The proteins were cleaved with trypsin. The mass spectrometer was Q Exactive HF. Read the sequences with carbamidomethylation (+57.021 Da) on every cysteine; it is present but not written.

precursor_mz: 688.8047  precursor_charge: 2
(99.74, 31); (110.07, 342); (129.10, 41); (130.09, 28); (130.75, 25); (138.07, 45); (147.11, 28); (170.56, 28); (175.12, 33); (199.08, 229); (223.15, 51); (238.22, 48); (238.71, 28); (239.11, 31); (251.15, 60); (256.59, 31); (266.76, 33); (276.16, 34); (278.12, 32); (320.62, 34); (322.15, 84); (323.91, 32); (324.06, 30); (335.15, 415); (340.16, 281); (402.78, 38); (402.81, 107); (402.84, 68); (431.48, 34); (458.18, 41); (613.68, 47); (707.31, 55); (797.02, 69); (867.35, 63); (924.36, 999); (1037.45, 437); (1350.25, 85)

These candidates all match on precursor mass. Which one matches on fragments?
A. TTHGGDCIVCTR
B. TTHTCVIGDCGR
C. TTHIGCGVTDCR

Best fit: C

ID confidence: 99%
Assigned peaks: 175.12 y1+, 335.15 y2+, 707.31 y6+, 867.35 y7+, 924.36 y8+, 1037.45 y9+, 340.16 b3+, 322.15 b3-H2O+, 223.15 int. HI-CO, 239.11 int. TH, 251.15 int. HI, 110.07 H immonium